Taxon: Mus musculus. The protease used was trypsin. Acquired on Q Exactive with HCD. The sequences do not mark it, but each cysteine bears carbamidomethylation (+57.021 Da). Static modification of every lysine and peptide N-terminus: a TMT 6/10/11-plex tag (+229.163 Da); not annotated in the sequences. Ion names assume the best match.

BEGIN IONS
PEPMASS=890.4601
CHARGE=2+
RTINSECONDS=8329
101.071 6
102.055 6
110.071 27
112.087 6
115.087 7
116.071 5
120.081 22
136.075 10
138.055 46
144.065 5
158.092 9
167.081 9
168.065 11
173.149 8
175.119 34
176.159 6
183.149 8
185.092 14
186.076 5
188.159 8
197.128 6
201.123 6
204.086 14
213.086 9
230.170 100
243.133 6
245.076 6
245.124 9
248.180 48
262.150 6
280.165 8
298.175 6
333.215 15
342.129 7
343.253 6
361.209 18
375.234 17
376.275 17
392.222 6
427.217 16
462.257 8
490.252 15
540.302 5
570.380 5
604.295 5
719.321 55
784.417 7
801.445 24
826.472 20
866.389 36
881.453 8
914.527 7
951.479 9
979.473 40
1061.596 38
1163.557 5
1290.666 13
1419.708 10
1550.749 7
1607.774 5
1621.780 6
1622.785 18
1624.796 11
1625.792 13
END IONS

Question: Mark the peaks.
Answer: intact tag = 230.170, b4 = 719.321, b6 = 979.473, y9 = 1061.596, b5 = 866.389, y1 = 175.119, y7 = 801.445, imm(F) = 120.081, b1 = 361.209, y3 = 375.234, int. PSLE = 427.217, b2 = 490.252, a1 = 333.215, int. PS = 185.092, y11 = 1290.666, y12 = 1419.708, y1-NH3 = 158.092, y2-NH3 = 245.124, int. PS-H2O = 167.081, a6 = 951.479, a2 = 462.257, precursor-H2O²⁺ = 881.453, int. LPS-H2O = 280.165, y8 = 914.527, y7-NH3 = 784.417, int. LPS = 298.175, imm(R-NH3) = 112.087, int. LE = 243.133, int. SL = 201.123, y7-H2O²⁺ = 392.222, imm(E) = 102.055, y2 = 262.150, b3 = 604.295, b8 = 1163.557, int. PSLEL = 540.302

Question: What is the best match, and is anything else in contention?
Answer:
1) MENDFLPSLELSR - 0.99

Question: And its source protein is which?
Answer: Inositol polyphosphate 5-phosphatase OCRL (Ocrl, Q6NVF0), residues 556 to 568.

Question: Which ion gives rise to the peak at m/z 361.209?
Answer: m/z 361.209 is due to b1, that is, the first residue (M), charge 1+.

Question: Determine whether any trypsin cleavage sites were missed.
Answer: None were missed.

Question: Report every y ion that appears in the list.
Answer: y1, y2, y3, y7, y8, y9, y11 and y12.